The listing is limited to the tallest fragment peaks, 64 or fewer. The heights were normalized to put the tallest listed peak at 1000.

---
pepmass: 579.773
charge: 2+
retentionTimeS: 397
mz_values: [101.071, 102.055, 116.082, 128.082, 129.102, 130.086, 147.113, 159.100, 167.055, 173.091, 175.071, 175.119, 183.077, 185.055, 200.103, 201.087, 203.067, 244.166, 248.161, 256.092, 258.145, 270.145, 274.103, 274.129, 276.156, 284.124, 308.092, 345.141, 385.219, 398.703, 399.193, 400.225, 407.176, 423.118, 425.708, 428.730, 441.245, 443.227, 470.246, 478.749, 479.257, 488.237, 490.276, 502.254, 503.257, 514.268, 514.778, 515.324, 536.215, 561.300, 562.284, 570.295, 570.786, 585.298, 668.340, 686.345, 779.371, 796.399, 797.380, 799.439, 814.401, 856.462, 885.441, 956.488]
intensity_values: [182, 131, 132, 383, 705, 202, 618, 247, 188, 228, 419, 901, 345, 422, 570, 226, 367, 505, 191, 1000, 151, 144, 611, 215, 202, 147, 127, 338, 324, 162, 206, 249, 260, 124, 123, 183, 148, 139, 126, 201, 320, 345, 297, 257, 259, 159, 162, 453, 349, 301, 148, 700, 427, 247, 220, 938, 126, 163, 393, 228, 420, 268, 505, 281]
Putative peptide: DSAAQTAEHTK (0.99)
Calculated mass: 1157.5313 Da
Cleavages seen: 9 of 10
Measured neutral mass: 1157.531 Da
Residues the ladder does not order: D1-S2
Peak assignments: imm. Q 101.071; imm. E 102.055; y1-H2O 129.102; y1-NH3 130.086; y1 147.113; int(TA) 173.091; a2 175.071; int(AE-H2O) 183.077; b2-H2O 185.055; int(AQ) 200.103; int(AE) 201.087; b2 203.067; y2 248.161; b3-H2O 256.092; b3 274.103; b4 345.141; y3 385.219; y7-H2O(2+) 398.703; y7-NH3(2+) 399.193; y8(2+) 443.227; y9(2+) 478.749; y4 514.268; y5 585.298; y6-H2O 668.340; y6 686.345; y7-H2O 796.399; y7-NH3 797.380; y7 814.401; y8 885.441; y9 956.488

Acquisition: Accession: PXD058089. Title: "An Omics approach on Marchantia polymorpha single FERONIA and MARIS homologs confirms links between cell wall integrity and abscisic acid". Sample origin: Marchantia polymorpha. Experimental condition: run type: fraction series; material: thallus with rhizoids; pooled conditions: Tak-1, Tak-2, Mpfer-1, Mpmri-1; extract: strong cation exchange fractionation; fraction: SCX fraction 5. Enzymatic digestion was performed using trypsin. Peptides were fragmented with HCD and the spectra were recorded on Q Exactive Plus.